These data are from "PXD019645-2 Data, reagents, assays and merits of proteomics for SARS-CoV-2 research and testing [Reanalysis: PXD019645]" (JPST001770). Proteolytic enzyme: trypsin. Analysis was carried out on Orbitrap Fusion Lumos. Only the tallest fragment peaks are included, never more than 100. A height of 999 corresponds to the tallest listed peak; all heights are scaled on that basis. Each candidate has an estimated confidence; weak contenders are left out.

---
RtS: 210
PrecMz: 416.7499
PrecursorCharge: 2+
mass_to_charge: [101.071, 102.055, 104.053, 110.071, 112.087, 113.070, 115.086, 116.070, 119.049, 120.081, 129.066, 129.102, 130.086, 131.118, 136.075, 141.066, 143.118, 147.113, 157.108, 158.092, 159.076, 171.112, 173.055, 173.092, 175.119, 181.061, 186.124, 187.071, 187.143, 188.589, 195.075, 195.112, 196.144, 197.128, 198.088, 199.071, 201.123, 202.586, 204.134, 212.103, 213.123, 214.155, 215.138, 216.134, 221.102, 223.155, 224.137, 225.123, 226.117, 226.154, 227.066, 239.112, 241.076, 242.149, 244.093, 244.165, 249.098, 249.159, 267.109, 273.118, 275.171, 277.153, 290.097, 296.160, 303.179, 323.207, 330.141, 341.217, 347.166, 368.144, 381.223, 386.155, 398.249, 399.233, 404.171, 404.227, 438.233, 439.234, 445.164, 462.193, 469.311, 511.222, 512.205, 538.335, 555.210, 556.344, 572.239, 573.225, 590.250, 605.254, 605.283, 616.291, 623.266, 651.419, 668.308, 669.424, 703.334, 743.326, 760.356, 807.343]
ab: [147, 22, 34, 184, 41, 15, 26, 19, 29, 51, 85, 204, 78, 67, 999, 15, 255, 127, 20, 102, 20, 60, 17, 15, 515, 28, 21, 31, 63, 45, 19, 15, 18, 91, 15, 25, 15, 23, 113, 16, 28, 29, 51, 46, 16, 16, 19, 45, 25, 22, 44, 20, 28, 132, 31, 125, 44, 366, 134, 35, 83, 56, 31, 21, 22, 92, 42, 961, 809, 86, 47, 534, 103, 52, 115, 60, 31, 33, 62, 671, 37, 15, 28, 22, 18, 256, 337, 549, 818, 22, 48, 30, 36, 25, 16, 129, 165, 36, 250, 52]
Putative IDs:
#1 YLSKPPK, firm, 99%
Modified residues: none; Molecular formula: C40H65N9O10; Calculated monoisotopic mass: 831.4854 Da; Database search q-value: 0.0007; Neutral mass: 831.485 Da; Order taken from the database: none
Assignments: y1-H2O = 129.10 | y1-NH3 = 130.09 | imm Y = 136.08 | y1 = 147.11 | y2-H2O = 226.15 | y2 = 244.17 | a2 = 249.16 | b2 = 277.15 | y3-H2O = 323.21 | y3 = 341.22 | y4 = 469.31 | y5-H2O = 538.34 | y5 = 556.34 | y6-H2O = 651.42 | y6 = 669.42